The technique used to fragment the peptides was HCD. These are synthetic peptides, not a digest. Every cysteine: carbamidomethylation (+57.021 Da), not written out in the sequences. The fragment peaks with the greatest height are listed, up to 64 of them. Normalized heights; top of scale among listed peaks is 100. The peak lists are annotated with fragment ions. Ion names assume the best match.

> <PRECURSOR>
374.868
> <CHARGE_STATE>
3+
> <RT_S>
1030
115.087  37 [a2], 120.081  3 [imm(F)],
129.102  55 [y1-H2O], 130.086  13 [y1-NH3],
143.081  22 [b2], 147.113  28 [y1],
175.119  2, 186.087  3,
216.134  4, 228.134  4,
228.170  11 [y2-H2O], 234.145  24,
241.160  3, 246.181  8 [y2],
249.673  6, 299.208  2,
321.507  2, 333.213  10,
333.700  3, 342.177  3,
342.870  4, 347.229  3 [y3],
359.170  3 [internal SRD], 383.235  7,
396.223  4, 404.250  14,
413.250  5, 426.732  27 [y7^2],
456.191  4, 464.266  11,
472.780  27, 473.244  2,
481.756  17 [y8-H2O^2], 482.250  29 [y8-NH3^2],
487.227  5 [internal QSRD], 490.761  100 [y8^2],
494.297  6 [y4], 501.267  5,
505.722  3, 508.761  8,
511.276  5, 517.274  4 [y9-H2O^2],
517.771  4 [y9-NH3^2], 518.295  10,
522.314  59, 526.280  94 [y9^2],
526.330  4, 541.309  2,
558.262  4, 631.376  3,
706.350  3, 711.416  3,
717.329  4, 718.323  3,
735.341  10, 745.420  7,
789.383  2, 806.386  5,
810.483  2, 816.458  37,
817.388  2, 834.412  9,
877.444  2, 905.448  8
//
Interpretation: AAQSRDFTVK
Certainty: 99%
PTMs: none | Formula: C48H79N15O16 | Explained intensity: 58%